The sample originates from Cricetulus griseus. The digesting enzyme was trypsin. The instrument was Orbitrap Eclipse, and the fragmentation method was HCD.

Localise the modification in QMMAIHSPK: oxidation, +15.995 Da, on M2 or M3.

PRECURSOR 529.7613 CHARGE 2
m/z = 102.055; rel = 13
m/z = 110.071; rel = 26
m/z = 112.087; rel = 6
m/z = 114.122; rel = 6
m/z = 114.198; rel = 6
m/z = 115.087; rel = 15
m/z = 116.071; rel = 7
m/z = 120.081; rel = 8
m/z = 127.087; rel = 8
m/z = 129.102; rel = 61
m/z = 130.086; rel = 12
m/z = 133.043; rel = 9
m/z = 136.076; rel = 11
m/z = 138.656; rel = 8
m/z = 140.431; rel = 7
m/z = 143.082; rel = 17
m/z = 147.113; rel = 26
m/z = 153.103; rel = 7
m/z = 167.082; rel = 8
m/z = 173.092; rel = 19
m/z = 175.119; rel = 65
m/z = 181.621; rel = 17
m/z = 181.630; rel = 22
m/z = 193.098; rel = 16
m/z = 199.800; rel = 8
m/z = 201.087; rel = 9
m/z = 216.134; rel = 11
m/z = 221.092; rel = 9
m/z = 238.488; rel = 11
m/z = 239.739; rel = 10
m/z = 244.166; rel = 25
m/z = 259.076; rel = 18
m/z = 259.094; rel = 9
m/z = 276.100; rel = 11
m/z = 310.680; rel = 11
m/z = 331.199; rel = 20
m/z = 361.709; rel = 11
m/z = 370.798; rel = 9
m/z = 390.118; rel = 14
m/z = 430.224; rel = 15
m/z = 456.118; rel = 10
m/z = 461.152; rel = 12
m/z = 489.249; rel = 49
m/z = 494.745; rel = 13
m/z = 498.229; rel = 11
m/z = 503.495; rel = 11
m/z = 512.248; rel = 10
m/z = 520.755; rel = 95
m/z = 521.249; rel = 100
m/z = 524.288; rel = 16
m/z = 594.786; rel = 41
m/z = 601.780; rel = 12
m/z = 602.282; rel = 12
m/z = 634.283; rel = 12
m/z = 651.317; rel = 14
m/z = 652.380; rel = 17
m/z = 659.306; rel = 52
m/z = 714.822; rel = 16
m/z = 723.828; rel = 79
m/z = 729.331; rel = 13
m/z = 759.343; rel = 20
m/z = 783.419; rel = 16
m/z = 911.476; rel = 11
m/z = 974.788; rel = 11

M2, not M3, is consistent with b2 at 276.100 and y7 at 783.419. The site is M2, that is, QM(+15.99)MAIHSPK.

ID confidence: almost certain
Explained peaks: 110.07 is immonium H; 129.10 is y1-H2O; 130.09 is y1-NH3; 147.11 is y1; 244.17 is y2; 259.08 is b2-NH3; 276.10 is b2; 331.20 is y3; 390.12 is b3-NH3; 461.15 is b4-NH3; 520.76 is prec-H2O++; 521.25 is prec-NH3++; 652.38 is y6; 783.42 is y7